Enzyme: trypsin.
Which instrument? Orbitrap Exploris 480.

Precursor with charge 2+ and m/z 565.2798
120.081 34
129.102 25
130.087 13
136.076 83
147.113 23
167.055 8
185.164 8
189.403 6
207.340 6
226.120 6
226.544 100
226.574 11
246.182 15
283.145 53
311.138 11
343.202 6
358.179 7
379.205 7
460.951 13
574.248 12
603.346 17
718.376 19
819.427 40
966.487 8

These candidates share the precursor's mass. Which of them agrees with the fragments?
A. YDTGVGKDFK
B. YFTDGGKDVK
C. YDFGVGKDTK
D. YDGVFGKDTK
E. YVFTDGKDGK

B fits best. Counting the matched b and y ions gives 2 for A, 7 for B, 2 for C, 2 for D and 2 for E.

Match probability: 99%
Ion assignments: 120.081 -> Imm-F; 129.102 -> y1-18; 130.087 -> y1-17; 136.076 -> Imm-Y; 147.113 -> y1; 246.182 -> y2; 283.145 -> a2; 311.138 -> b2; 343.202 -> y3-18; 603.346 -> y6; 718.376 -> y7; 819.427 -> y8; 966.487 -> y9